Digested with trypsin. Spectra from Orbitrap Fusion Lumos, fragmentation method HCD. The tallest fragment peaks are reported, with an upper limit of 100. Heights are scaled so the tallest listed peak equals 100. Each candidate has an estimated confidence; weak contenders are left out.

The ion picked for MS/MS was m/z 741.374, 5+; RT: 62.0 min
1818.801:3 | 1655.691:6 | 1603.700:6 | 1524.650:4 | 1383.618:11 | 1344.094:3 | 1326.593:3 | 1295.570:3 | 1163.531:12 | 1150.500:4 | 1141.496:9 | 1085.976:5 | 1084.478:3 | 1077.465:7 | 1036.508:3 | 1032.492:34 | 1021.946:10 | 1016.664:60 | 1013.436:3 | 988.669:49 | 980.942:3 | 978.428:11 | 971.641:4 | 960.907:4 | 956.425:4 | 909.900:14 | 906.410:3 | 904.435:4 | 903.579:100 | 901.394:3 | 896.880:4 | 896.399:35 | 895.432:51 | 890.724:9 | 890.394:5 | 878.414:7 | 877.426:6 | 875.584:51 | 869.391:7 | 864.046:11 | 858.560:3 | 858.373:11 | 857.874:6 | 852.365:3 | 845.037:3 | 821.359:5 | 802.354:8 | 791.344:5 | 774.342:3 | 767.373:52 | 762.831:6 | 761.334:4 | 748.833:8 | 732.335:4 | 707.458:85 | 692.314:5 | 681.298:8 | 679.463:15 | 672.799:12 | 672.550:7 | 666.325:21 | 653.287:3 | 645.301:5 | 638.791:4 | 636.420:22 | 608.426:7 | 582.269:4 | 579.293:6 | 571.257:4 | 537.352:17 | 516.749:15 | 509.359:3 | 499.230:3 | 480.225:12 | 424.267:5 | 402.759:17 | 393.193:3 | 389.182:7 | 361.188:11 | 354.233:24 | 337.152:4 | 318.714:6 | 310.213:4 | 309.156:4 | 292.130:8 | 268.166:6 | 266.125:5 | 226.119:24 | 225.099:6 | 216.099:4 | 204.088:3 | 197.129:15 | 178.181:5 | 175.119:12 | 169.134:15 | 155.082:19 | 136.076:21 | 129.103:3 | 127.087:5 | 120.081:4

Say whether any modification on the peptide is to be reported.
Nope.

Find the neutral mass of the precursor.
Applying (m/z − 1.00728) × 5 yields 3701.834 Da.

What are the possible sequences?
1. RPGIIVAPVLPGAYQQSHSQGYGYMHQTSVSSMR: 99%

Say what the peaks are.
m/z 175.119: y1+
m/z 393.193: y3+
m/z 480.225: y4+
m/z 579.293: y5+
m/z 666.325: y6+
m/z 767.373: y7+
m/z 895.432: y8+
m/z 1032.492: y9+
m/z 516.749: y9++
m/z 1163.531: y10+
m/z 582.269: y10++
m/z 1326.593: y11+
m/z 1383.618: y12+
m/z 692.314: y12++
m/z 1603.700: y14+
m/z 802.354: y14++
m/z 1818.801: y16+
m/z 909.900: y16++
m/z 978.428: y17++
m/z 1021.946: y18++
m/z 1085.976: y19++
m/z 821.359: y21+++
m/z 845.037: y22+++
m/z 1295.570: y23++
m/z 864.046: y23+++
m/z 1344.094: y24++
m/z 896.399: y24+++
m/z 424.267: b4+
m/z 537.352: b5+
m/z 636.420: b6+
m/z 318.714: b6++
m/z 707.458: b7+
m/z 354.233: b7++
m/z 402.759: b8++
m/z 903.579: b9+
m/z 1016.664: b10+
m/z 877.426: y8-H2O+
m/z 857.874: y15-NH3++
m/z 901.394: y16-NH3++
m/z 1013.436: y18-NH3++
m/z 1077.465: y19-NH3++
m/z 1141.496: y20-NH3++
m/z 509.359: a5+
m/z 608.426: a6+
m/z 679.463: a7+
m/z 875.584: a9+
m/z 988.669: a10+
m/z 127.087: internal PG-CO
m/z 155.082: internal PG
m/z 169.134: internal PV-CO
m/z 197.129: internal PV
m/z 216.099: internal QS
m/z 225.099: internal SH
m/z 226.119: internal PGA
m/z 266.125: internal HQ
m/z 268.166: internal PGI
m/z 292.130: internal YQ
m/z 310.213: internal PVL
m/z 389.182: internal PGAY
m/z 645.301: internal PGAYQQ
m/z 136.076: imm Y
m/z 858.373: y15-NH3++ M+1

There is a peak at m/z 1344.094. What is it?
The signal at m/z 1344.094 is annotated y24++: the last 24 residues (PGAYQQSHSQGYGYMHQTSVSSMR), charge 2+.